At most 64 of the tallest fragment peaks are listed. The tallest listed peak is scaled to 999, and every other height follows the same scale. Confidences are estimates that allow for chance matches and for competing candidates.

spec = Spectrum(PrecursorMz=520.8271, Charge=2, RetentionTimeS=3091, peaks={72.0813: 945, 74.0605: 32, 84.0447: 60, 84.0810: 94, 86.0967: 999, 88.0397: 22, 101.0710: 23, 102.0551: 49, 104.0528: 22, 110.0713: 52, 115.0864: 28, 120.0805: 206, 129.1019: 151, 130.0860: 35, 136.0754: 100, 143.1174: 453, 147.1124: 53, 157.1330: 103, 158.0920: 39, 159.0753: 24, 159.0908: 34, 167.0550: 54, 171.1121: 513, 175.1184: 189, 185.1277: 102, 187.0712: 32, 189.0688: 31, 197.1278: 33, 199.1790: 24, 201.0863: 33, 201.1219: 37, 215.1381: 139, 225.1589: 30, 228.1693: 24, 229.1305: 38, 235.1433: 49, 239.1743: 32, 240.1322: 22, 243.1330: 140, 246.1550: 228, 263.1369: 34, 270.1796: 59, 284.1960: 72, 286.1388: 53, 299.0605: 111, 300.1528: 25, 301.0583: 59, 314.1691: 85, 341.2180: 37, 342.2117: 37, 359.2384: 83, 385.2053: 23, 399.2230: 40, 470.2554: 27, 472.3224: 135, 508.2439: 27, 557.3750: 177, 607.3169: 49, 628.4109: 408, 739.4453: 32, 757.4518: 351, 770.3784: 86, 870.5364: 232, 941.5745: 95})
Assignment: [Carbamidomethyl]-LLEKAKGPK (80%)
Measured neutral mass: 1039.640 Da
Peak annotations: 86.0967 (immonium L/I), 171.1121 (b1), 143.1174 (a1), 628.4109 (y6), 757.4518 (y7), 870.5364 (y8), 129.1019 (y1-H2O), 243.1330 (LE internal), 215.1381 (LE-CO internal), 84.0810 (immonium K-NH3), 284.1960 (b2), 84.0447 (immonium E-H2O), 147.1124 (y1), 102.0551 (immonium E), 130.0860 (y1-NH3), 739.4453 (y7-H2O)

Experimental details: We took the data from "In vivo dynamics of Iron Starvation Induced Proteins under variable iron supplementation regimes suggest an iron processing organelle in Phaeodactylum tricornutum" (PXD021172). The material is from Phaeodactylum tricornutum. Recorded for this sample: material: cells. The proteins underwent trypsin digestion. For these measurements the instrument was Q Exactive Plus.